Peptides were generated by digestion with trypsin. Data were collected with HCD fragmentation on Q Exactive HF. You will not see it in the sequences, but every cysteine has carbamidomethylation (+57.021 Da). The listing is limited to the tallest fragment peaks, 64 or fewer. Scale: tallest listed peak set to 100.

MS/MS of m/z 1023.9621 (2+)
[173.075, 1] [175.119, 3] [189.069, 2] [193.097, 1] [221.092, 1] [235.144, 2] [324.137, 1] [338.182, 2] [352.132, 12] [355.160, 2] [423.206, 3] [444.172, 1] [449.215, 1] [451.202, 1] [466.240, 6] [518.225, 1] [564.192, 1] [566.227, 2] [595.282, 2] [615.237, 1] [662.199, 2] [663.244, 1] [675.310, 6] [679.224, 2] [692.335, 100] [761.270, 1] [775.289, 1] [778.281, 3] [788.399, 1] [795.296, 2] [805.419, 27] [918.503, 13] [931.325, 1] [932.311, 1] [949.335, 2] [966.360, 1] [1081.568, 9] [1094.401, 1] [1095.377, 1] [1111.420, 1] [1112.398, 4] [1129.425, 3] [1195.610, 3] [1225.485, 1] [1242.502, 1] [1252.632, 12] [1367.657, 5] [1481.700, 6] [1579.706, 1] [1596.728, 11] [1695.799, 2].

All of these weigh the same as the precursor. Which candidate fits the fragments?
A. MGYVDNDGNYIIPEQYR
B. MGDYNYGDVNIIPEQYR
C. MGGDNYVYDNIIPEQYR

(A)

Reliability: 99%
Interpreted peaks:
y1 +R	175.12
y2 +Y	338.18
y3 +Q	466.24
y4 +E	595.28
y5 +P	692.34
y6 +I	805.42
y7 +I	918.50
y8 +Y	1081.57
y9 +N	1195.61
y10 +G	1252.63
y11 +D	1367.66
y12 +N	1481.70
y13 +D	1596.73
y14 +V	1695.80
b2 +MG	189.07
b3 +Y	352.13
b4 +V	451.20
b5 +D	566.23
b7 +ND	795.30
b9 +GN	966.36
b10 +Y	1129.43
b11 +I	1242.50
y3-17	449.22
y5-17	675.31
y6-17	788.40
y13-17	1579.71
b6-17	663.24
b9-17	949.34
b10-18	1111.42
b10-17	1112.40
b11-17	1225.49
a3	324.14
a4	423.21
internal GY-28	193.10
internal GY	221.09
internal PEQ	355.16
internal VDND	444.17
internal PEQY	518.23